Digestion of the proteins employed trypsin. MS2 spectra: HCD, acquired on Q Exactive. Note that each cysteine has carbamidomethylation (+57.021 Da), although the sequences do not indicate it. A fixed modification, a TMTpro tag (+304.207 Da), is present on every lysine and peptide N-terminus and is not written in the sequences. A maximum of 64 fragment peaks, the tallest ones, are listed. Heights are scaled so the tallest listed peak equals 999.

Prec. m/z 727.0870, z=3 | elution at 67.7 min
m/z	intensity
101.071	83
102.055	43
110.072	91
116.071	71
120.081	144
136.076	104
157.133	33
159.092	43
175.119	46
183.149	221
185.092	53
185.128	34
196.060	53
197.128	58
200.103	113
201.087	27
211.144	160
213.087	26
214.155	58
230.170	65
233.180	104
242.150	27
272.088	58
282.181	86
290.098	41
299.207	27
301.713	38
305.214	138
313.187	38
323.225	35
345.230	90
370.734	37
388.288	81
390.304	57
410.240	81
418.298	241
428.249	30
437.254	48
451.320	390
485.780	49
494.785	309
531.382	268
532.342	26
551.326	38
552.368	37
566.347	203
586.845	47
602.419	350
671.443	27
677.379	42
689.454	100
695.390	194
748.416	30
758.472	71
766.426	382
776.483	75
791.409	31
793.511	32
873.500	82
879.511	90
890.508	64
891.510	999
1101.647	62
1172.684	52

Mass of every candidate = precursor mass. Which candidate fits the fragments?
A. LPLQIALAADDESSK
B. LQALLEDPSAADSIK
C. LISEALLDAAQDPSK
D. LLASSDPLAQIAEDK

(D)

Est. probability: 99%
Interpreted peaks: b6 = 891.510, y1 = 451.320, y4 = 766.426, b3 = 602.419, b2 = 531.382, b1 = 418.298, internal PL-CO = 183.149, y2 = 566.347, y3 = 695.390, internal PL = 211.144, intact tag = 305.214, internal AQ = 200.103, b4 = 689.454, y5 = 879.511, internal PLA = 282.181, Imm-Q = 101.071, b6-H2O = 873.500, internal PLAQ = 410.240, b5 = 776.483, b5-H2O = 758.472, b8 = 1101.647, internal SSD-H2O = 272.088, internal QI-CO = 214.155, a1 = 390.304, internal DP-CO = 185.092, b9 = 1172.684, Imm-E = 102.055, y3-H2O = 677.379, internal SSD = 290.098, internal LAQ = 313.187, internal LA = 185.128, internal LA-CO = 157.133, y4-H2O = 748.416, internal QI = 242.150, b4-H2O = 671.443, internal AE = 201.087, internal DP = 213.087